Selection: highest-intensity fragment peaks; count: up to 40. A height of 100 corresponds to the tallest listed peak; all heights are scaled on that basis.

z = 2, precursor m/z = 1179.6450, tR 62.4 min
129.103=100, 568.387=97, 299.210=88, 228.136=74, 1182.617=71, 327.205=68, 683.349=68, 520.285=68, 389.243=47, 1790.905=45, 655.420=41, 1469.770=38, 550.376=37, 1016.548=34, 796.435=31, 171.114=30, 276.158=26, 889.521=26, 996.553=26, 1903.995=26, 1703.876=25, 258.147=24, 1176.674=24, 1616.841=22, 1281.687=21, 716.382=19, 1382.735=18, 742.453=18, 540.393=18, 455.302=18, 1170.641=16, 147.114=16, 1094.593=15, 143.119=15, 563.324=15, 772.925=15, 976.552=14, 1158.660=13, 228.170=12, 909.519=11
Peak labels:
m/z 147.11: y1 +K
m/z 276.16: y2 +E
m/z 389.24: y3 +L
m/z 520.29: y4 +M
m/z 683.35: y5 +Y
m/z 796.44: y6 +L
m/z 909.52: y7 +L
m/z 996.55: y8 +S
m/z 1182.62: y10 +GE
m/z 1281.69: y11 +V
m/z 1382.74: y12 +T
m/z 1469.77: y13 +S
m/z 1616.84: y14 +F
m/z 1703.88: y15 +S
m/z 1790.91: y16 +S
m/z 1904.00: y17 +L
m/z 1016.55: y18++ +K
m/z 1094.59: y20++ +GV
m/z 171.11: b2 +AV
m/z 228.14: b3 +G
m/z 327.21: b4 +V
m/z 455.30: b5 +K
m/z 568.39: b6 +L
m/z 655.42: b7 +S
m/z 742.45: b8 +S
m/z 889.52: b9 +F
m/z 976.55: b10 +S
m/z 1176.67: b12 +TV
m/z 129.10: y1-H2O
m/z 258.15: y2-H2O
m/z 550.38: b6-H2O
m/z 1158.66: b12-H2O
m/z 716.38: b15-H2O++
m/z 772.93: b16-H2O++
m/z 143.12: a2
m/z 299.21: a4
m/z 540.39: a6
m/z 1170.64: prec-H2O++
Candidates, best first:
- AVGVKLSSFSTVGESLLYMLEK | confident, 99%
Molecular formula: C107H176N24O33S
Calculated mass: 2357.2552 Da
Mass error: +8.6 ppm
Matched intensity: 98%
Organism: Homo sapiens
Measured neutral mass: 2357.275 Da
Order taken from the database: A1-V2, G13-E14

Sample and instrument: organism=Homo sapiens. The digest was prepared with trypsin. Ions fragmented via HCD.